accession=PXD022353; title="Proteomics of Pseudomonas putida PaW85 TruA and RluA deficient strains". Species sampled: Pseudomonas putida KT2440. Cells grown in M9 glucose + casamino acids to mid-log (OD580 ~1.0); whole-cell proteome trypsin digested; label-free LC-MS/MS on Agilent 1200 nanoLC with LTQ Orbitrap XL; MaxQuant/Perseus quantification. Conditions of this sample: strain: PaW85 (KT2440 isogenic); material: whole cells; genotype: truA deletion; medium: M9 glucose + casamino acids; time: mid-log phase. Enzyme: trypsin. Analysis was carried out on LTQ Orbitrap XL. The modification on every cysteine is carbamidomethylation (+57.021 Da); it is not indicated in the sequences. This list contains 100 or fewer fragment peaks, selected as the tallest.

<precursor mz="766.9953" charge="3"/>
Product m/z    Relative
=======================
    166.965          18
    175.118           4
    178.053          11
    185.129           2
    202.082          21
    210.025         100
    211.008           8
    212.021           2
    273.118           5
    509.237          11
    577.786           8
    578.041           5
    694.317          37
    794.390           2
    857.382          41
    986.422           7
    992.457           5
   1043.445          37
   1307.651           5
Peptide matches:
  SNFNYGMVTGNAGEYGQCTTK (90%)
Formula: C96H143N27O35S2
Calculated monoisotopic mass: 2297.9681 Da
Share of listed intensity explained: 48%
Cleavages seen: 6 of 20
Protein: Endonuclease I (endA, Q88HI2)
Order taken from the database: S1-N2, F3-A12, G16-Q17, C18-K21
Ions assigned: 509.237 y4; 694.317 y6; 857.382 y7; 986.422 y8; 1043.445 y9; 202.082 b2; 273.118 internal TGN